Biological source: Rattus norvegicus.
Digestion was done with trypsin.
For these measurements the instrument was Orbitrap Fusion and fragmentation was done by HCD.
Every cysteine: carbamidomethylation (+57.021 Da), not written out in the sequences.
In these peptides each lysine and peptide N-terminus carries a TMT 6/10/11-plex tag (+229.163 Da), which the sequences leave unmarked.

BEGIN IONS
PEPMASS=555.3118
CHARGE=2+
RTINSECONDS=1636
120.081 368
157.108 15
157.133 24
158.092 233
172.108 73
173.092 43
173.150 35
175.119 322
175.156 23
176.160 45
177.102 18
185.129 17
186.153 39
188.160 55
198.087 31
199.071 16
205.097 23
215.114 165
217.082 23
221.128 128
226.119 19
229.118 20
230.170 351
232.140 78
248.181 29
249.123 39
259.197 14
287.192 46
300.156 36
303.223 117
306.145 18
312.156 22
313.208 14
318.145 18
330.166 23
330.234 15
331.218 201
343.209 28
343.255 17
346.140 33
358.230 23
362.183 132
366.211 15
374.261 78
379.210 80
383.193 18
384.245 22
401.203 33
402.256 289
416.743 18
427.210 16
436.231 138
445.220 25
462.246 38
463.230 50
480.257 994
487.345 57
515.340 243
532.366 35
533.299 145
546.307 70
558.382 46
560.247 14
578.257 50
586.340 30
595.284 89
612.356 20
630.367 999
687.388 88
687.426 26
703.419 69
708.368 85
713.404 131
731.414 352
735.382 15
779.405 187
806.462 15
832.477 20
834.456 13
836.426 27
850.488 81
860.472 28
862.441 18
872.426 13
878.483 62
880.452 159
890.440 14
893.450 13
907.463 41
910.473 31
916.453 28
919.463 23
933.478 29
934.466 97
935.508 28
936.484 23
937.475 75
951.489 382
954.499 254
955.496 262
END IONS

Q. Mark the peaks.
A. imm. F 120.081, y1-H2O 157.108, internal-AL-CO 157.133, y1-NH3 158.092, y1 175.119, internal-FG-CO 177.102, internal-AL 185.129, internal-DT-H2O 199.071, internal-FG 205.097, y2-NH3 215.114, internal-DT 217.082, internal-TF-CO 221.128, internal-LD 229.118, whole tag 230.170, y2 232.140, internal-TF 249.123, internal-ALD 300.156, a1 303.223, internal-TFG 306.145, internal-LDT-H2O 312.156, internal-LDT 330.166, b1 331.218, y3-NH3 362.183, a2 374.261, y3 379.210, b2-H2O 384.245, internal-ALDT 401.203, b2 402.256, y4-H2O 462.246, y4-NH3 463.230, y4 480.257, a3 487.345, b3 515.340, parent-H2O^2+ 546.307, y5-NH3 578.257, y5 595.284, b4-H2O 612.356, b4 630.367, a5 703.419, y6 708.368, b5-H2O 713.404, b5 731.414, y7 779.405, a6 850.488, b6-H2O 860.472, b6 878.483, b7 935.508

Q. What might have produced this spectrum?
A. TALDTFGR
ID confidence: 99%

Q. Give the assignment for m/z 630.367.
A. The signal at m/z 630.367 is annotated b4: the first 4 residues (TALD), charge 1+.

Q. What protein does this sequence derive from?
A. Peroxisomal multifunctional enzyme type 2 (Hsd17b4, P97852), residues 85 to 92.

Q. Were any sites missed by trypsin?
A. Missed sites: 0.